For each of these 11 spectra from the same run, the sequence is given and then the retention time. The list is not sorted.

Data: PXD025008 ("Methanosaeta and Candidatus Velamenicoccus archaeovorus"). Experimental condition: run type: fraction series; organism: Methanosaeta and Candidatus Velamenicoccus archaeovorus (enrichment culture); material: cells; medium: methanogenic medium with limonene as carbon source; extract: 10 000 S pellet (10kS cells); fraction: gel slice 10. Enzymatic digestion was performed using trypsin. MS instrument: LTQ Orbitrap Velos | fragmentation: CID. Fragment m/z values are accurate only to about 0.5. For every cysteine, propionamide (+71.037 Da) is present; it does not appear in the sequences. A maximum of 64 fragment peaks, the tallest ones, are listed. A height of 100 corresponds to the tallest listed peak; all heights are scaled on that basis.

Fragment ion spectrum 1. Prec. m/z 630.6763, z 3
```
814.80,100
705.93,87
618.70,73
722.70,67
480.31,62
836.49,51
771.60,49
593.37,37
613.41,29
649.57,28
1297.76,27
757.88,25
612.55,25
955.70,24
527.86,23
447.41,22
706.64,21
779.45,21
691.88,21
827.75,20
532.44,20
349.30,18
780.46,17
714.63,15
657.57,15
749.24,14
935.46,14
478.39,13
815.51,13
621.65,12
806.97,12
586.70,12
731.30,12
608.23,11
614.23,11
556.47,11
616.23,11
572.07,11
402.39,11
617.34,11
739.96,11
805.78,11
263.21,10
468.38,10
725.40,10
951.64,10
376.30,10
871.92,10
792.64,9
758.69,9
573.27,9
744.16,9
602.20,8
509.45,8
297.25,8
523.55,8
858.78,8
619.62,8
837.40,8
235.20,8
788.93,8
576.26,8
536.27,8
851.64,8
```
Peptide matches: {"YVLAPLGLQVGDAIMSSR": 0.99}
Ion assignments: y(16)++ = 814.80, b(14)++ = 705.93, y(14)++ = 722.70, y(4) = 480.31, y(8) = 836.49, b(15)++ = 771.60, y(5) = 593.37, b(13)++ = 649.57, b(13) = 1297.76, y(15)++ = 757.88, b(9) = 955.70, b(10)++ = 527.86, b(4) = 447.41, y(7) = 779.45, b(8) = 827.75, y(10)++ = 532.44, y(3) = 349.30, b(7) = 714.63, b(6) = 657.57, y(9) = 935.46, b(9)++ = 478.39, b(11)++ = 556.47, b(2) = 263.21, y(9)++ = 468.38, b(3) = 376.30, y(5)++ = 297.25, y(10)-H2O++ = 523.55, b(17)++ = 858.78, y(8) isotope = 837.40, a(2) = 235.20, y(5)-NH3 = 576.26
Retention time: 74.3 min

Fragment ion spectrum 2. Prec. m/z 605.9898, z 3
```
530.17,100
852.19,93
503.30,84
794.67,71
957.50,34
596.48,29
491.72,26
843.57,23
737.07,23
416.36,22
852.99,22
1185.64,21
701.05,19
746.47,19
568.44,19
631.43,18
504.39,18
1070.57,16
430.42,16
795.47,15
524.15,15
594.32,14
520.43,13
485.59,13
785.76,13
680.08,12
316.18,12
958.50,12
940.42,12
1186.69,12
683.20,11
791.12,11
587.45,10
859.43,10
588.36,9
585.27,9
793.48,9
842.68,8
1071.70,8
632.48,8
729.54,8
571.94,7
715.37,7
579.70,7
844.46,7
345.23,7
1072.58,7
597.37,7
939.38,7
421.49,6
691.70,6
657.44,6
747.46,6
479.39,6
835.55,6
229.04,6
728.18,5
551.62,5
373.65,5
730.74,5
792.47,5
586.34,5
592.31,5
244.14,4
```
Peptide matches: {"IDDNTRIEIDKSAIGR": 0.99}
Ion assignments: y(14)+++ = 530.17, y(15)++ = 852.19, y(5) = 503.30, y(14)++ = 794.67, b(8) = 957.50, y(13)+++ or b(13)+++ = 491.72, y(13)++ = 737.07, y(4) = 416.36, b(10) = 1185.64, b(12)++ = 701.05, y(7) = 746.47, y(15)+++ = 568.44, y(6) = 631.43, y(5) isotope = 504.39, b(9) = 1070.57, y(8)++ = 430.42, y(12)++ = 680.08, a(3) = 316.18, b(8) isotope = 958.50, b(10) isotope = 1186.69, y(8) = 859.43, b(9) isotope = 1071.70, y(6) isotope = 632.48, b(6) = 715.37, y(3) = 345.23, y(8)-H2O++ = 421.49, b(11)++ = 657.44, y(7) isotope = 747.46, b(8)++ = 479.39, b(2) = 229.04, y(10)++ = 551.62
Retention time: 35.9 min

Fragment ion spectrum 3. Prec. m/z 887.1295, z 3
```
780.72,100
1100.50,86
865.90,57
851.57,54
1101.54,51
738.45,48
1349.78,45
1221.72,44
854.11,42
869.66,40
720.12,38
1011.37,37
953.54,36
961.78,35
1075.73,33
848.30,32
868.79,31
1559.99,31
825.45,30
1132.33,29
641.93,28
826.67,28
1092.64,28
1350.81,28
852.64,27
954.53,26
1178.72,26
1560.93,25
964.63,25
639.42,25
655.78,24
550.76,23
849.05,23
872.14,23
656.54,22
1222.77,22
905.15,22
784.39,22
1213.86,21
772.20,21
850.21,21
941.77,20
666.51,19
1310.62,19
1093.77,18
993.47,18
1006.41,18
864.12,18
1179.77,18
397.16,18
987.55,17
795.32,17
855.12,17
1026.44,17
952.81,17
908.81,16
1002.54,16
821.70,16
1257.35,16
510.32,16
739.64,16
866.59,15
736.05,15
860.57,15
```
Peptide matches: {"LPDRDDIQM[Oxidation]PIQEQLIVELYSK": 0.99}
Ion assignments: y(13)++ = 780.72, b(9) = 1100.50, y(7) = 851.57, b(9) isotope = 1101.54, y(6) = 738.45, y(11) = 1349.78, y(10) = 1221.72, y(14)++ = 854.11, b(12)++ = 720.12, b(17)++ = 1011.37, b(8) = 953.54, b(16)++ = 961.78, b(18)++ = 1075.73, b(14)++ = 848.30, y(13) = 1559.99, b(7) = 825.45, b(19)++ = 1132.33, y(9) = 1092.64, y(11) isotope = 1350.81, y(7) isotope = 852.64, b(8) isotope = 954.53, y(13) isotope = 1560.93, y(8) = 964.63, y(5) = 639.42, b(11)++ = 655.78, b(9)++ = 550.76, y(10) isotope = 1222.77, b(15)++ = 905.15, b(13)++ = 784.39, b(20)++ = 1213.86, y(11)-H2O++ = 666.51, b(11) = 1310.62, y(9) isotope = 1093.77, y(3) = 397.16, b(21)++ = 1257.35, y(4) = 510.32, y(6) isotope = 739.64
Retention time: 69.4 min

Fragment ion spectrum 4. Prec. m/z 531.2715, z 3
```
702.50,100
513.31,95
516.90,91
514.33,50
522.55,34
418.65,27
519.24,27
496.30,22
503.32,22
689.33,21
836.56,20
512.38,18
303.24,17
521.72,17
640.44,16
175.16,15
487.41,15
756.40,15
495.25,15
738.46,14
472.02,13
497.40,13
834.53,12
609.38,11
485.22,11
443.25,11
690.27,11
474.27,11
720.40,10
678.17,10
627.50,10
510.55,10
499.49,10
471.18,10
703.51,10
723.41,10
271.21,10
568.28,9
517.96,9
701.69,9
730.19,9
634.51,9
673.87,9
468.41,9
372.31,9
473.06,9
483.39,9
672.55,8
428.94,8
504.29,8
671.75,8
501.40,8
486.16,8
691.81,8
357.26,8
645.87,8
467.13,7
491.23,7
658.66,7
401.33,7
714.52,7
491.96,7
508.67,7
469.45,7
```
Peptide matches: {"STPVELEFWQVEK": 0.99}
Ion assignments: y(11)++ = 702.50, y(6)++ = 418.65, b(5)-H2O = 496.30, y(4) = 503.32, y(5) = 689.33, y(6) = 836.56, b(7) = 756.40, b(10)++ or b(6)-H2O = 609.38, y(5) isotope = 690.27, b(6) = 627.50, b(12)++ = 723.41, y(7)++ = 483.39, y(4) isotope = 504.29, b(12)-H2O++ = 714.52
Retention time: 63.7 min

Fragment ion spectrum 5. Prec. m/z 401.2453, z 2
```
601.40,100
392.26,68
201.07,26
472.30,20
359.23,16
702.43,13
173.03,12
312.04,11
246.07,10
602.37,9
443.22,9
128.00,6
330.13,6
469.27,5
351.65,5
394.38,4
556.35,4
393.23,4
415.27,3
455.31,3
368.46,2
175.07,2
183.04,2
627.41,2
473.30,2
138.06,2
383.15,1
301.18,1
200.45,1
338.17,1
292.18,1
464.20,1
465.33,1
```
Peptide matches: {"VTEIIAR": 0.98}
Ion assignments: y(5) = 601.40, p-H2O++ = 392.26, b(2) = 201.07, y(4) = 472.30, y(3) = 359.23, y(6) = 702.43, a(2) = 173.03, b(3)-H2O = 312.04, y(2) = 246.07, y(5) isotope = 602.37, b(4) = 443.22, b(3) = 330.13, y(6)++ = 351.65, b(5) = 556.35, a(4) = 415.27, y(4)-NH3 = 455.31, y(1) = 175.07, b(2)-H2O = 183.04, y(4) isotope = 473.30
Retention time: 22.2 min

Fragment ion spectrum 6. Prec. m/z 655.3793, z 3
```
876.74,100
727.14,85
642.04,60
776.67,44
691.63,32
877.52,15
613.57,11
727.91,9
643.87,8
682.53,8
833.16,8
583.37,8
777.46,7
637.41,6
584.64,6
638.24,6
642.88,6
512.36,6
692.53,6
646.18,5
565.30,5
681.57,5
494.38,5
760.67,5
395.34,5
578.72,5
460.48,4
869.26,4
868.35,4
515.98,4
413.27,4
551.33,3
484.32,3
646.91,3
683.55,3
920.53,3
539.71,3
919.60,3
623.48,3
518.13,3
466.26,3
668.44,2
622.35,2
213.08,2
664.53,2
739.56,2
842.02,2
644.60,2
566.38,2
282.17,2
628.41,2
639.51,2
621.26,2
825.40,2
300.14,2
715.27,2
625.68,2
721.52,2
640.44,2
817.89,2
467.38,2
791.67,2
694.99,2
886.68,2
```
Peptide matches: {"LVSLVAVGM[Oxidation]PAEIPAPQKK": 0.99}
Ion assignments: y(17)++ = 876.74, y(14)++ = 727.14, y(12)++ = 642.04, y(15)++ = 776.67, y(13)++ = 691.63, y(11)++ = 613.57, y(16)++ = 833.16, b(5) = 512.36, b(5)-H2O = 494.38, b(4) = 413.27, y(6) = 668.44, b(2) = 213.08, b(7)-H2O = 664.53, b(8) = 739.56
Retention time: 46.3 min

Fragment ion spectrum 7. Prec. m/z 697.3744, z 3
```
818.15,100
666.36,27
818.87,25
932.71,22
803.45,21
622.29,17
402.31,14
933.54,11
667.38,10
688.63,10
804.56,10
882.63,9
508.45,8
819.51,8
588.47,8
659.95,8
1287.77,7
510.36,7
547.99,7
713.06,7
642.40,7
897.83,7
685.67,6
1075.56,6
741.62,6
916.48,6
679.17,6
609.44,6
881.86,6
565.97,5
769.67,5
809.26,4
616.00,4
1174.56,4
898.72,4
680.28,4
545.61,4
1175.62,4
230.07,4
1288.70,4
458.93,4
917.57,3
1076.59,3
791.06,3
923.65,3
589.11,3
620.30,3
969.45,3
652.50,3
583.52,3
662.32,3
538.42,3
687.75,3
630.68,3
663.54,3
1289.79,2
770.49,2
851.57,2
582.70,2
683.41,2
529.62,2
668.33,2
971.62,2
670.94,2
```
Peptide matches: {"LLTKPFMEDVIHGVFSTR": 0.99}
Ion assignments: y(14)++ = 818.15, y(6) = 666.36, y(16)++ = 932.71, y(7) = 803.45, y(16)+++ or y(11)-NH3++ = 622.29, y(7)++ = 402.31, y(6) isotope = 667.38, y(7) isotope = 804.56, y(9)++ = 508.45, b(11) = 1287.77, y(4) = 510.36, b(12)++ = 713.06, b(9) = 1075.56, b(13)++ = 741.62, y(8) = 916.48, y(5) = 609.44, y(10)++ = 565.97, b(10) = 1174.56, b(10) isotope = 1175.62, b(11) isotope = 1288.70, y(8) isotope = 917.57, b(9) isotope = 1076.59, b(14)++ = 791.06, b(9)++ = 538.42, b(6)-NH3 = 683.41
Retention time: 69.8 min

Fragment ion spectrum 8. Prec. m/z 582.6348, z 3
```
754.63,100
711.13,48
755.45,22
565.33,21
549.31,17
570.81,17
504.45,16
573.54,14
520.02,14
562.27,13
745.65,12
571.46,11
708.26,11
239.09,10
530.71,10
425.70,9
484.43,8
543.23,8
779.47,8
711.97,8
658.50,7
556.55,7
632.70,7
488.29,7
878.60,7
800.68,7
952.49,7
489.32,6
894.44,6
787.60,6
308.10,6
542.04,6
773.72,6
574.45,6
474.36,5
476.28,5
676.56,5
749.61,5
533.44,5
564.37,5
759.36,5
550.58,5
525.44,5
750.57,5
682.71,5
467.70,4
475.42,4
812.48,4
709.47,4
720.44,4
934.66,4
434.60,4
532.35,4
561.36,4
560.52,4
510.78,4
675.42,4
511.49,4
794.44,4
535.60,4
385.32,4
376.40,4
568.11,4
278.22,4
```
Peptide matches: {"THSGVAAGMFEALAQKK": 0.90}
Ion assignments: y(15)++ = 754.63, y(14)++ = 711.13, y(16)+++ = 549.31, y(10)++ = 562.27, y(15)-H2O++ = 745.65, b(12)-H2O++ = 571.46, b(2) = 239.09, y(6) = 658.50, y(7) = 787.60, b(3)-H2O = 308.10, y(9)++ = 533.44, b(9) = 812.48, y(8) = 934.66
Retention time: 43.0 min

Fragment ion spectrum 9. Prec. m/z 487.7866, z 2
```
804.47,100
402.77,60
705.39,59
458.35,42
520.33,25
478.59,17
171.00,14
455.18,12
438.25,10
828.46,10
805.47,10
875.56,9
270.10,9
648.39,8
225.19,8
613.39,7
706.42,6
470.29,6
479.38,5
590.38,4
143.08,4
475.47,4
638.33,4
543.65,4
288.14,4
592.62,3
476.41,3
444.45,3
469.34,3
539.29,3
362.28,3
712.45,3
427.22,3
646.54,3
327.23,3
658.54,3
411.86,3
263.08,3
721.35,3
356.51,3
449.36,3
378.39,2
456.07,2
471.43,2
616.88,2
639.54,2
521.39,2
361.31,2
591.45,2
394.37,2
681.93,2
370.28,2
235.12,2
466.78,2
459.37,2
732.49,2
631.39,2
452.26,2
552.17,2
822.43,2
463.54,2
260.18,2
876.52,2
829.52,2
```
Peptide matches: {"VAVGQPYLK": 0.99}
Ion assignments: y(7) = 804.47, y(7)++ = 402.77, y(6) = 705.39, y(4) = 520.33, p-H2O++ = 478.59, b(2) = 171.00, b(5) = 455.18, b(5)-NH3 or y(8)++ = 438.25, b(8) = 828.46, y(7) isotope = 805.47, y(8) = 875.56, b(3) = 270.10, y(5) = 648.39, y(6) isotope = 706.42, a(2) = 143.08, a(5) = 427.22, b(4) = 327.23, b(5) isotope = 456.07, y(4) isotope = 521.39, y(2) = 260.18, y(8) isotope = 876.52, b(8) isotope = 829.52
Retention time: 29.2 min

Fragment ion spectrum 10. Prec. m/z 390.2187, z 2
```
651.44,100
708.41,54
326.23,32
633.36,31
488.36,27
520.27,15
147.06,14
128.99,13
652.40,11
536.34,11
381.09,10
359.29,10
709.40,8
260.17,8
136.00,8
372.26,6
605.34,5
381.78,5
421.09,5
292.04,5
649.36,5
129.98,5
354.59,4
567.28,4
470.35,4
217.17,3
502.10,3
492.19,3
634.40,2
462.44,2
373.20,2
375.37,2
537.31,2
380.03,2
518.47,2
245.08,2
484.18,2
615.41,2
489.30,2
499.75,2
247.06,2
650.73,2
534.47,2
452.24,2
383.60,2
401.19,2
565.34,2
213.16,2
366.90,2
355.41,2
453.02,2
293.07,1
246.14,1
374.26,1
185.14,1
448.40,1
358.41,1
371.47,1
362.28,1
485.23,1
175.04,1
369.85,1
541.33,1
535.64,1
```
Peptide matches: {"AGYEVIK": 0.99}
Ion assignments: y(5) = 651.44, y(6) = 708.41, y(5)++ = 326.23, b(6) = 633.36, y(4) = 488.36, b(5) = 520.27, y(1) = 147.06, b(2) = 128.99, y(5) isotope = 652.40, p-H2O++ = 381.09, y(3) = 359.29, y(6) isotope = 709.40, y(2) = 260.17, Y immonium = 136.00, a(6) = 605.34, b(4) = 421.09, b(3) = 292.04, y(4)-H2O = 470.35, y(4) isotope = 489.30
Retention time: 22.8 min

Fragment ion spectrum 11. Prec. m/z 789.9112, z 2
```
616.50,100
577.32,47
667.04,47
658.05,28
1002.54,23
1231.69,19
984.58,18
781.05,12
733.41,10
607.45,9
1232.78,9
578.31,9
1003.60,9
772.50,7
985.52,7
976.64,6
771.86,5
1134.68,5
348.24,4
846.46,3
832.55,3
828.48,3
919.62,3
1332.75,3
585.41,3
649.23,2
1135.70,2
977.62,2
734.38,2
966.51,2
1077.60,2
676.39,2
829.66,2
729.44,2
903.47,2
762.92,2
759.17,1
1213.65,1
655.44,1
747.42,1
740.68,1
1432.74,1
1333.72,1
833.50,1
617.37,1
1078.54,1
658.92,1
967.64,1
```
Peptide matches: {"VFTPGTGSVGVPGFEK": 0.99}
Ion assignments: y(13)++ = 616.50, y(5) = 577.32, y(14)++ = 667.04, y(14)-H2O++ = 658.05, b(11) = 1002.54, y(13) = 1231.69, b(11)-H2O = 984.58, p-H2O++ = 781.05, y(7) = 733.41, y(13)-H2O++ = 607.45, y(13) isotope = 1232.78, y(5) isotope = 578.31, b(11) isotope = 1003.60, b(11)-H2O isotope = 985.52, y(10) = 976.64, y(12) = 1134.68, b(3) = 348.24, b(9) = 846.46, y(8) = 832.55, b(9)-H2O = 828.48, y(9) = 919.62, y(14) = 1332.75, b(6)-H2O = 585.41, y(12) isotope = 1135.70, y(10) isotope = 977.62, y(7) isotope = 734.38, y(6) = 676.39, b(9)-H2O isotope = 829.66, b(8)-H2O = 729.44, b(10) = 903.47, y(13)-H2O = 1213.65, b(8) = 747.42, b(15) = 1432.74, y(14) isotope = 1333.72, y(8) isotope = 833.50
Retention time: 51.0 min